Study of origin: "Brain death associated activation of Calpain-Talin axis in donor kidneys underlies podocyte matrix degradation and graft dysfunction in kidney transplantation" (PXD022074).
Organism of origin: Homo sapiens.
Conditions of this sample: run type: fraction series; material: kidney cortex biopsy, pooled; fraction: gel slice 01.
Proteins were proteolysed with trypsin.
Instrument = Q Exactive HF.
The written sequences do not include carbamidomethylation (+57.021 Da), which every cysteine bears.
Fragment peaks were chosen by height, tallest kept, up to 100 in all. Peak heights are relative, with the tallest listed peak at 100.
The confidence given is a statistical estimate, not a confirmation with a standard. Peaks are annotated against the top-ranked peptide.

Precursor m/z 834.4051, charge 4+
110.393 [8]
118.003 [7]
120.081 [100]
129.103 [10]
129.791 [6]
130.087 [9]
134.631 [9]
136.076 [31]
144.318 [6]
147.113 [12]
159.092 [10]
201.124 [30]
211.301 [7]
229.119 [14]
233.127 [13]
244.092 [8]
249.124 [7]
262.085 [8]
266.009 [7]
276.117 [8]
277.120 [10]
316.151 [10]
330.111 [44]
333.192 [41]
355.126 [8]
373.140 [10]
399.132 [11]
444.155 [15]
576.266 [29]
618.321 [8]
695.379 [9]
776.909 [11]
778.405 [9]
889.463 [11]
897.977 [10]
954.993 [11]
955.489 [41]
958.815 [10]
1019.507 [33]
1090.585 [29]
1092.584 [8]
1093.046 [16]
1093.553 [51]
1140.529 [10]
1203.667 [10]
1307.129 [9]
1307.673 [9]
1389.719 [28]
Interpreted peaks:
m/z 120.081: F immonium
m/z 129.103: y1-H2O
m/z 130.087: y1-NH3
m/z 136.076: Y immonium
m/z 147.113: y1
m/z 159.092: W immonium
m/z 201.124: SL internal
m/z 229.119: LD internal
m/z 244.092: DQ internal
m/z 249.124: FE-CO internal
m/z 262.085: M[+15.9949]N internal
m/z 277.120: FE internal
m/z 316.151: SLD internal
m/z 330.111: b3-H2O
m/z 333.192: y2
m/z 444.155: b4-H2O
m/z 576.266: PYSLD internal
m/z 618.321: y5
m/z 695.379: y11²⁺
m/z 776.909: y12²⁺
m/z 954.993: y15²⁺
m/z 1019.507: y16²⁺
m/z 1090.585: y9
m/z 1093.046: y17²⁺
m/z 1203.667: y10
Shortlist:
1. EAM[+15.9949]NPYSLDIFEDQLYWISKEKGEVWK	90%
PTMs: oxidation on M3
Calculated monoisotopic mass: 3333.5904 Da
Share of listed intensity explained: 64%
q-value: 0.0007
From protein: Low-density lipoprotein receptor-related protein 2 (LRP2, P98164)
Protein positions: 4270-4296
Organism: Homo sapiens
Measured neutral mass: 3333.591 Da
Order taken from the database: E1-I10, D13-L15, S19-K22, G23-V25